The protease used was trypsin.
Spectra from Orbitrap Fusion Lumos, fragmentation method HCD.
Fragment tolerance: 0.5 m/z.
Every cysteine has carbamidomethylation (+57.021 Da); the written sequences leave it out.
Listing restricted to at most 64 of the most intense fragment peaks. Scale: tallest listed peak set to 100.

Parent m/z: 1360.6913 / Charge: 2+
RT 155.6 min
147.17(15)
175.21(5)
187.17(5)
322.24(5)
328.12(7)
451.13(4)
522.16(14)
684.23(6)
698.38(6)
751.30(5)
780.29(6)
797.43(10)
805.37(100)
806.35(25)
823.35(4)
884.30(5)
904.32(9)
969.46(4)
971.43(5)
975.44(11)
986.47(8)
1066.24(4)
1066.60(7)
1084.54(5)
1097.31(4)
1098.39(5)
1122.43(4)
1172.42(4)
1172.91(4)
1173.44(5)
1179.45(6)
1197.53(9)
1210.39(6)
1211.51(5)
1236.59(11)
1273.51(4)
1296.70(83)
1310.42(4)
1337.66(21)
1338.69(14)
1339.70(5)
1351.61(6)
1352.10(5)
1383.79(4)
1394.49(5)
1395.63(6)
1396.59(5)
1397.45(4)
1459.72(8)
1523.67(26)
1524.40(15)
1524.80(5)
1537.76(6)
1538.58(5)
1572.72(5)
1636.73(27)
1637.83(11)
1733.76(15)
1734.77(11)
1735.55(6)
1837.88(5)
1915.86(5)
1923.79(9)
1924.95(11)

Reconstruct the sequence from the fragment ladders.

Given a precursor m/z of 1360.6913 and a charge of 2+, the neutral mass equals 2719.368 Da.

y series | from C-terminus | start H2O + H+ (19.018):
y1 175.21: +156.19 = R
y2 322.24: +147.03 = F
y3 451.13: +128.89 = E
y4 522.16: +71.03 = A
y(n) 805.37: +283.21 = perhaps P + W (order unknown)
y(n) 904.32: +98.95 = V
y(n) 975.44: +71.12 = A
y(n) 1122.43: +146.99 = tentatively F, or M(+15.99)
y(n) 1236.59: +114.16 = N
y(n) 1337.66: +101.07 = T
y(n) 1523.67: +186.01 = W
y(n) 1636.73: +113.06 = L/I
y(n) 1923.79: +287.06 = perhaps M + R, or T + W (order unknown)
Difference between MH+ and the last y ion: 796.59 = a gap, left open

b ladder as read from the N-terminus, with a proton (1.007) as the base:
b(n) 328.12: +327.11 = a gap, left open
b(n) 684.23: +356.11 = a gap, left open
b(n) 797.43: +113.20 = L/I
b(n) 884.30: +86.87 = S
b(n) 971.43: +87.13 = S
b(n) 1084.54: +113.11 = L/I
b(n) 1197.53: +112.99 = L/I
b(n) 1383.79: +186.26 = W
b(n) 1915.86: +532.07 = a gap, left open

Result: [gap 327.11][gap 356.11]LSSLLWTN[gap 146.99]AV[gap 283.21]AEFR, incomplete where a mass is shown. L = Leu or Ile.

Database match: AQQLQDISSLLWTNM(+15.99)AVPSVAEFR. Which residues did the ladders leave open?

AQQ accounts for the 327.11 gap (calc. 327.154).
LQD accounts for the 356.11 gap (calc. 356.170).
M(+15.99) accounts for the 146.99 gap (calc. 147.035).
PSV accounts for the 283.21 gap (calc. 283.153).
The peptide's calculated mass is 2719.364 Da.

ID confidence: firm, 99%
What each peak is:
175.21,y1
322.24,y2
328.12,b3
451.13,y3
522.16,y4
684.23,b6
780.29,b7-NH3
797.43,b7
805.37,y7
806.35,y7 isotope
884.30,b8
904.32,y8
971.43,b9
975.44,y9
1066.60,b10-H2O
1084.54,b10
1122.43,y10
1179.45,b11-H2O
1197.53,b11
1236.59,y11
1337.66,y12
1338.69,y12 isotope
1351.61,prec-H2O 2+
1383.79,b12
1523.67,y13
1636.73,y14
1637.83,y14 isotope
1915.86,b17
1923.79,y17
1924.95,y17 isotope